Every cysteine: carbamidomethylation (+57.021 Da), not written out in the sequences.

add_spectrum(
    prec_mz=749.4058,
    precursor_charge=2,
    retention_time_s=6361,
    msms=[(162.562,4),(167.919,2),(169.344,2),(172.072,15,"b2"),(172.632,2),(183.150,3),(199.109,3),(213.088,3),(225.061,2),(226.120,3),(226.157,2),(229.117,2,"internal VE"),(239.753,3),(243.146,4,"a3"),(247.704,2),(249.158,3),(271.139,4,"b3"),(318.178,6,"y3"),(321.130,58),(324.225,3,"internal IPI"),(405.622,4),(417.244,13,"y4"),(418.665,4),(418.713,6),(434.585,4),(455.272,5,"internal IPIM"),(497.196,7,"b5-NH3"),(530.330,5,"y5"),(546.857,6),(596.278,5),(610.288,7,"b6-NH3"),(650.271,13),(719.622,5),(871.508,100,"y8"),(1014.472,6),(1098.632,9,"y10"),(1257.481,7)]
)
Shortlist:
  GNVENIPIMLVGNK	0.99
Formula: C65H112N18O20S
Calculated monoisotopic mass: 1496.8021 Da
Error: -3.4 ppm
Cleavages seen: 7 of 13
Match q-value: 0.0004

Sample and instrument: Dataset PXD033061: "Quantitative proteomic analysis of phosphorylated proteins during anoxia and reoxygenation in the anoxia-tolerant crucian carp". Taxonomy: Carassius carassius. Sample conditions: material: brain; extract: phosphopeptides (TiO2 enrichment). The proteins were cleaved with trypsin. Acquired on Q Exactive.